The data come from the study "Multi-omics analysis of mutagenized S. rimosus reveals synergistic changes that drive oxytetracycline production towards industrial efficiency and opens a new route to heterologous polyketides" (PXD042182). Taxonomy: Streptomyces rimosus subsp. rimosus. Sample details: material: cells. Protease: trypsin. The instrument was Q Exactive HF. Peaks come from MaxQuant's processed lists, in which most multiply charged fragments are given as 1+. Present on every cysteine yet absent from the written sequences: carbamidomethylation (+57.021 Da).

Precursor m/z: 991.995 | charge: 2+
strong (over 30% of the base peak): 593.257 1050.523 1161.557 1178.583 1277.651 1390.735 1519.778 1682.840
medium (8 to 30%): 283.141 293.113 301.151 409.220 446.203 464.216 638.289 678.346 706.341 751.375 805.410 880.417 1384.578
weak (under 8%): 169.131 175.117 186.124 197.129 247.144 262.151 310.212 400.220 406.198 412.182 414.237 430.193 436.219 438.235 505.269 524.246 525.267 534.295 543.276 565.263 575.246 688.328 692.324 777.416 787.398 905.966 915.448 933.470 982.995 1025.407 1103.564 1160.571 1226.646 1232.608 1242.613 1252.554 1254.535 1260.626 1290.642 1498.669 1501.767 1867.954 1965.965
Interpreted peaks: [(175.117, "y1 +R"), (262.151, "y2 +S"), (409.220, "y3 +F"), (524.246, "y4 +D"), (638.289, "y5 +N"), (751.375, "y6 +I"), (880.417, "y7 +E"), (1050.523, "y9 +GL"), (1178.583, "y10 +Q"), (1277.651, "y11 +V"), (1390.735, "y12 +I"), (1519.778, "y13 +E"), (1682.840, "y14 +Y"), (905.966, "y15²⁺ +K"), (1867.954, "y16 +G"), (301.151, "b3 +DGK"), (464.216, "b4 +Y"), (593.257, "b5 +E"), (706.341, "b6 +I"), (805.410, "b7 +V"), (933.470, "b8 +Q"), (1232.608, "b11 +GLE"), (1160.571, "y10-H2O"), (1161.557, "y10-NH3"), (1260.626, "y11-NH3"), (1501.767, "y13-H2O"), (283.141, "b3-H2O"), (446.203, "b4-H2O"), (575.246, "b5-H2O"), (688.328, "b6-H2O"), (787.398, "b7-H2O"), (436.219, "a4"), (565.263, "a5"), (678.346, "a6"), (777.416, "a7"), (982.995, "precursor-H2O²⁺"), (186.124, "GK internal"), (293.113, "YE internal"), (406.198, "YEI internal"), (505.269, "YEIV internal"), (534.295, "KYEI internal")]
Proposed peptides:
1. DGKYEIVQGLEINDFSR	very strong, 99%
Molecular formula: C87H135N23O30
Monoisotopic mass: 1981.9745 Da
Explained intensity: 89%
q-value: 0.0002
Organism: Streptomyces rimosus
Observed mass: 1981.975 Da
Residues whose order the peaks leave open: G9-L10